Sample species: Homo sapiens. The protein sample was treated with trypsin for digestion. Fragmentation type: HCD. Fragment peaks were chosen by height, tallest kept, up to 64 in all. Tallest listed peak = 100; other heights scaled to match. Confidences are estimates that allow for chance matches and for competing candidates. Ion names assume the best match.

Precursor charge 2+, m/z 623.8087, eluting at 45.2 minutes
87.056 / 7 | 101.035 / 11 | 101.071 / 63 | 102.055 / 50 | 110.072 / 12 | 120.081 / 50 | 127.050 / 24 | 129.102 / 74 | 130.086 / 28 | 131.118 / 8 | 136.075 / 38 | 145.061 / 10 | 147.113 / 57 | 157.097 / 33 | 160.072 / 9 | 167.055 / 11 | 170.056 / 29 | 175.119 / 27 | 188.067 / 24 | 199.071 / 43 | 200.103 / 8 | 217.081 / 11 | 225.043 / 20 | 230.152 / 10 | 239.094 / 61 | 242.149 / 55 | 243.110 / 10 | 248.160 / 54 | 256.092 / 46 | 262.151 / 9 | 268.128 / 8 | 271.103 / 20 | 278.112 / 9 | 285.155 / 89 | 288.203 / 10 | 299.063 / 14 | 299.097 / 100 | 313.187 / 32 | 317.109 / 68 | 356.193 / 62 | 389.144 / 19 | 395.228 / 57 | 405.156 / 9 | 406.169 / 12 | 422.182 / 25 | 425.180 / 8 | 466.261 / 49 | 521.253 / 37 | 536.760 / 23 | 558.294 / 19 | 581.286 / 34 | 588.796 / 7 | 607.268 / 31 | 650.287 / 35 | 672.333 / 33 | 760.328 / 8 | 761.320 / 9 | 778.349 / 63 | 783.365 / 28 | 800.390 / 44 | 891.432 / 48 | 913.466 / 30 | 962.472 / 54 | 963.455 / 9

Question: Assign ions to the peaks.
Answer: 175.119 [y1 +R]; 262.151 [y2 +S]; 422.182 [y3 +C(cam)]; 521.253 [y4 +V]; 650.287 [y5 +E]; 778.349 [y6 +Q]; 891.432 [y7 +L]; 962.472 [y8 +A]; 157.097 [b1 +(carb)-L]; 285.155 [b2 +Q]; 356.193 [b3 +A]; 405.156 [y3-NH3]; 761.320 [y6-NH3]; 536.760 [y9-H2O++]; 268.128 [b2-NH3]; 129.102 [a1]; 313.187 [internal QAL]; 101.071 [imm. Q]; 102.055 [imm. E]

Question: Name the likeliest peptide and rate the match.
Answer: (carb)-LQALQEVC(cam)SR
Posterior probability: 90%
Competing matches: -